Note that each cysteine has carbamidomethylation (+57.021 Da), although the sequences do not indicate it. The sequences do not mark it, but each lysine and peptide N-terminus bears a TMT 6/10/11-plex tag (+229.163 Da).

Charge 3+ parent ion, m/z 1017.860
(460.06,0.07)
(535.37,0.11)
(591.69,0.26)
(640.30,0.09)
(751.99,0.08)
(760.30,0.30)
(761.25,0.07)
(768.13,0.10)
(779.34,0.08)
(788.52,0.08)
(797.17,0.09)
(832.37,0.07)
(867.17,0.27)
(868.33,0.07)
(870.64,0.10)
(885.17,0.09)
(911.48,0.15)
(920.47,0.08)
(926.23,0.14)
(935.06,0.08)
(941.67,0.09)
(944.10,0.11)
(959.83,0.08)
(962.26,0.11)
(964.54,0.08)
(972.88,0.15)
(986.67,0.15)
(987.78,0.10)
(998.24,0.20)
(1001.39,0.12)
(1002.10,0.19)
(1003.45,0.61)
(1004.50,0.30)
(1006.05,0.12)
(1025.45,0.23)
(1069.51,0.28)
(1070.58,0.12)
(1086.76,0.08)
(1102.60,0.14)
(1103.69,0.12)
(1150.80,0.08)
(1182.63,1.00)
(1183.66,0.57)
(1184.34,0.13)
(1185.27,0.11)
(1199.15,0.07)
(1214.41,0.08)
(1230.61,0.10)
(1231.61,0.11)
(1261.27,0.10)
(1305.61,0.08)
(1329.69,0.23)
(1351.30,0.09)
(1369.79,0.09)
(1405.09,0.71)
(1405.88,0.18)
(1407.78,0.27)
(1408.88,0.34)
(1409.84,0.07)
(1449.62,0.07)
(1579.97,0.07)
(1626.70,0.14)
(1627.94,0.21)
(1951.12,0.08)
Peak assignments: y9 1003.45, y10 +V 1102.60, y11 +Q 1230.61, y12 +V 1329.69, b7 1069.51, b7^2 535.37, b8 +L 1182.63, b10 +PQ 1407.78, b12^2 +PA 788.52, b14^2 +FV 911.48, b16^2 +QV 1025.45, b21^2 1305.61, b23^2 +AQ 1405.09, y7-H2O 760.30, b12-H2O^2 779.34, y7-H2O M+1 761.25, y9 M+1 1004.50, b7 M+1 1070.58, y10 M+1 1103.69, b8 M+1 1183.66
Rank 1: QQQQQAQLPQPAFVQVPQGFMAQPQ
Chance of being right: 0.90
Elemental formula: C133[13C]4H212N37[15N]O39S
Calculated mass: 3050.5599 Da
Share of listed intensity explained: 52%
Bond coverage: 10 of 24
Protein: Uncharacterized protein (PAPYR_5337, A0ABQ8UHU9)
Protein positions: 150-174
Peptide ends: one end was not made by the enzyme
Residues the ladder does not order: Q1-Q7, P9-Q10, P11-A12, P17-M21, A22-Q23, P24-Q25

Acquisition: This sample is of Paratrimastix pyriformis origin. Sample conditions: material: cells; tmt channels: differential centrifugation subcellular fractions (LOPIT). Digestion protease: trypsin. Data were collected with CID fragmentation on Orbitrap Fusion. The fragment scans are low resolution (about ±0.5 m/z).